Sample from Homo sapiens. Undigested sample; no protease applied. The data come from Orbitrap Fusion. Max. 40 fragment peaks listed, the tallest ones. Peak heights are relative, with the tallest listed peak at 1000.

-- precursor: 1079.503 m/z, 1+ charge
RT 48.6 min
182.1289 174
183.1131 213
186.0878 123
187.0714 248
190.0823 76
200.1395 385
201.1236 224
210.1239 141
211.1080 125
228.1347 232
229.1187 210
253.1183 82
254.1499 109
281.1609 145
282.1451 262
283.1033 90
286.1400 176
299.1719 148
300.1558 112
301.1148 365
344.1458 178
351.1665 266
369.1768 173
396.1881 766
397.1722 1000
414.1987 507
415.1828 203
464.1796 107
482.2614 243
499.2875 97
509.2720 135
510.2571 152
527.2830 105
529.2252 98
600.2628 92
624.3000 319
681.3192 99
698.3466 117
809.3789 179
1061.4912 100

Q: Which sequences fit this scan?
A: QVADIDGQYA (confidence 0.99)

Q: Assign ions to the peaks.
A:
| m/z | ion |
|---|---|
| 200.14 | a2 |
| 228.13 | b2 |
| 253.12 | y2 |
| 286.14 | int(VAD) |
| 299.17 | b3 |
| 300.16 | int(ADI) |
| 301.11 | int(DGQ) |
| 344.15 | int(DID) |
| 414.20 | b4 |
| 415.18 | int(ADID) |
| 464.18 | int(DGQY) |
| 499.29 | a5 |
| 509.27 | b5-H2O |
| 510.26 | b5-NH3 |
| 527.28 | b5 |
| 624.30 | b6-H2O |
| 681.32 | b7-H2O |
| 809.38 | b8-H2O |
| 1061.49 | precursor-H2O |

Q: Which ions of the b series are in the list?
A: b2, b3, b4 and b5.

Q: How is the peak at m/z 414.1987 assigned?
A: m/z 414.1987 is identified as b4, representing the first 4 residues (QVAD), charge 1+.